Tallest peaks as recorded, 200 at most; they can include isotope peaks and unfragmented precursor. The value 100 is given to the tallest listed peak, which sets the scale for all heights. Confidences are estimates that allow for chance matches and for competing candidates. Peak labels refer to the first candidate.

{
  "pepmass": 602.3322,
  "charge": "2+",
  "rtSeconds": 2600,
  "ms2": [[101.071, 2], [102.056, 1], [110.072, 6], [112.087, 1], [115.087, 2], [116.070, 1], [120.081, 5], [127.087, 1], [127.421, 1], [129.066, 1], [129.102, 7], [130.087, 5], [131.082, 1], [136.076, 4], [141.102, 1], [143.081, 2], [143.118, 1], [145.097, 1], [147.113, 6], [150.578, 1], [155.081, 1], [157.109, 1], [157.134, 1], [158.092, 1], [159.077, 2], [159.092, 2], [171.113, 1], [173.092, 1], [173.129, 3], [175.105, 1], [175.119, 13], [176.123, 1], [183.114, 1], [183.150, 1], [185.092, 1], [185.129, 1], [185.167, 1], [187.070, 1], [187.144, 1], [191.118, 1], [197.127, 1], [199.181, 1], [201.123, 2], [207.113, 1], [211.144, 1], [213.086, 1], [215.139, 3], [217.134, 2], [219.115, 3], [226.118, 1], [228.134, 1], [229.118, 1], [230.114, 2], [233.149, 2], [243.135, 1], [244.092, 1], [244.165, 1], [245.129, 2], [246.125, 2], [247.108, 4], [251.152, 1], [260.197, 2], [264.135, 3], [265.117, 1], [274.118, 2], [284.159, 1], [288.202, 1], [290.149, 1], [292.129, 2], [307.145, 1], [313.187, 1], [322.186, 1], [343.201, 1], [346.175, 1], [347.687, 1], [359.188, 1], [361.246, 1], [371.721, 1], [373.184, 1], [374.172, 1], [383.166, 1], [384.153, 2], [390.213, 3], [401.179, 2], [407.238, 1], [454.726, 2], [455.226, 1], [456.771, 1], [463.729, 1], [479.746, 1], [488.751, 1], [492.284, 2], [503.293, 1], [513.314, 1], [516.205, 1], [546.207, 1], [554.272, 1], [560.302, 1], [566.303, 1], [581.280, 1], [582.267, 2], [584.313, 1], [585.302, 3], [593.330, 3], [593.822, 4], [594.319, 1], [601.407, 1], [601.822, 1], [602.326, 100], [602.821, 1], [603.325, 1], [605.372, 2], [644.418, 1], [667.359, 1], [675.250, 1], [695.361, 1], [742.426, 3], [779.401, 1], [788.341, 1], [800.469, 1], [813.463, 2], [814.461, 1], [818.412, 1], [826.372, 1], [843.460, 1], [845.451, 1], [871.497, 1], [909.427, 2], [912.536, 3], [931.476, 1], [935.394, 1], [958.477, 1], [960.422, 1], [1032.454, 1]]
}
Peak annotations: 147.113 y1 +K, 260.197 y2 +L, 361.246 y3 +T, 492.284 y4 +M, 605.372 y5 +I, 742.426 y6 +H, 371.721 y6^2, 813.463 y7 +A, 407.238 y7^2, 912.536 y8 +V, 456.771 y8^2, 292.129 b2 +QY, 129.102 y1-H2O, 130.087 y1-NH3, 274.118 b2-H2O, 373.184 b3-H2O, 374.172 b3-NH3, 581.280 b5-H2O, 582.267 b5-NH3, 695.361 b6-NH3, 347.687 b6-H2O^2, 463.729 b8-H2O^2, 101.071 a1, 264.135 a2, 593.330 prec-H2O^2, 593.822 prec-NH3^2, 322.186 internal AHI, 110.072 imm H, 136.076 imm Y, 594.319 prec-NH3^2 M+1, 814.461 y7 M+1
Top hit: QYVAHIMTLK (0.99)
Modifications: none; Mass error: +1.4 ppm; Share of listed intensity explained: 25%; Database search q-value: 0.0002; Protein's organism: Homo sapiens

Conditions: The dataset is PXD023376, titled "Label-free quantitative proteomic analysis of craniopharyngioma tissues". This one is from Homo sapiens. The protease used was trypsin. Mass spectrometer Q Exactive Plus, fragmentation HCD.